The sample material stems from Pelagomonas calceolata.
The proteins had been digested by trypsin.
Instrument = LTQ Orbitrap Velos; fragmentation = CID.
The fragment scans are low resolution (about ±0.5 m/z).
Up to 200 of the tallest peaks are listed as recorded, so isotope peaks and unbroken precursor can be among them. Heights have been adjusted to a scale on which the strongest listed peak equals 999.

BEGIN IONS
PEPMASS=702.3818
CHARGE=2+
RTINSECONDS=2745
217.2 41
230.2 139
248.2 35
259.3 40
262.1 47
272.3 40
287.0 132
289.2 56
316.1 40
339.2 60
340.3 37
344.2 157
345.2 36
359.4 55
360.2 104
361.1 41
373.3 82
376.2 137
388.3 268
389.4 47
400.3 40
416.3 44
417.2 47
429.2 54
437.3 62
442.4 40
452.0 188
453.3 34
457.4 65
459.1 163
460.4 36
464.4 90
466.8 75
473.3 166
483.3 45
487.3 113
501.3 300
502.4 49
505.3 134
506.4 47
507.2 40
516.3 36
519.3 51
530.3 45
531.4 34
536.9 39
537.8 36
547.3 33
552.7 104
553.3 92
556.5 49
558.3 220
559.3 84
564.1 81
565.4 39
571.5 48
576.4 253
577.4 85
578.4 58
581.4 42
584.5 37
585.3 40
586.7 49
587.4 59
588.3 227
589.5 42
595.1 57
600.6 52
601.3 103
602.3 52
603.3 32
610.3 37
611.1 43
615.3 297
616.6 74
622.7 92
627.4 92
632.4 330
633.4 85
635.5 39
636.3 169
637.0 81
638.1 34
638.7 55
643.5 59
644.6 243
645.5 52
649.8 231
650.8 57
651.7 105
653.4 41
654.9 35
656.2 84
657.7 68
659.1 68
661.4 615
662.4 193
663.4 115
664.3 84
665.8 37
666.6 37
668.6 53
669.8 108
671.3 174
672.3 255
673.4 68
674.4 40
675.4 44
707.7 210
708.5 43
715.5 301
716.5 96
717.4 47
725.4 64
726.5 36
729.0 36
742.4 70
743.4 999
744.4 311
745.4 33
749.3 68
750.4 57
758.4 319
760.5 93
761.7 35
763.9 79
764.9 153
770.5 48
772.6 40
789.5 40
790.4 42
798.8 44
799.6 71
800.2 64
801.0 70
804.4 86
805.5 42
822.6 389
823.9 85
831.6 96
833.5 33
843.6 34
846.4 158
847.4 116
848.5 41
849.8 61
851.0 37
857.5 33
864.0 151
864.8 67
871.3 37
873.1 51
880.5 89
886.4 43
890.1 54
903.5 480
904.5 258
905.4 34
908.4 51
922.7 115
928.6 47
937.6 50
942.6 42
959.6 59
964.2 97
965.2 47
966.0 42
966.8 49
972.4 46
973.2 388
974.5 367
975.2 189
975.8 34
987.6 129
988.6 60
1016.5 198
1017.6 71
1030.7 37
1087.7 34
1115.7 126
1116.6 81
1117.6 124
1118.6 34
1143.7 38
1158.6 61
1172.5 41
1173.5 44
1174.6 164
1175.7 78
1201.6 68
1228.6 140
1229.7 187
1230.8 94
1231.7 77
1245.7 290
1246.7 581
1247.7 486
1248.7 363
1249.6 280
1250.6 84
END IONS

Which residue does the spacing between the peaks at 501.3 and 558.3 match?
The step is 57.0; glycine (G) has residue mass 57.0 and matches it.

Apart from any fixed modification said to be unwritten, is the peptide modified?
Yes. On the peptide: a TMT 6/10/11-plex tag on the N-terminus.

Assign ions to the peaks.
a1+ 259.3; y3+ 289.2; a2+ 360.2; b2+ 388.3; b2+ M+1 389.4; y4+ 417.2; a3+ 473.3; b3-H2O+ 483.3; b3+ 501.3; b3+ M+1 502.4; a4+ 530.3; y5-NH3+ 547.3; b4+ 558.3; a5+ 587.4; b5+ 615.3; y6+ 661.4; y6+ M+1 662.4; b6-H2O+ 725.4; b6+ 743.4; b6+ M+1 744.4; y7+ 789.5; y8+ 846.4; y9-NH3+ 886.4; y9+ 903.5; y9+ M+1 904.5; b8+ 987.6; b8+ M+1 988.6; y10+ 1016.5; y10+ M+1 1017.6; b9+ 1115.7; b9+ M+1 1116.6; y11+ 1117.6; y11+ M+1 1118.6; b11+ 1229.7; b11+ M+1 1230.8

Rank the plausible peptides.
(tmt)-GTLGGQPFQGGR (confident, 99%)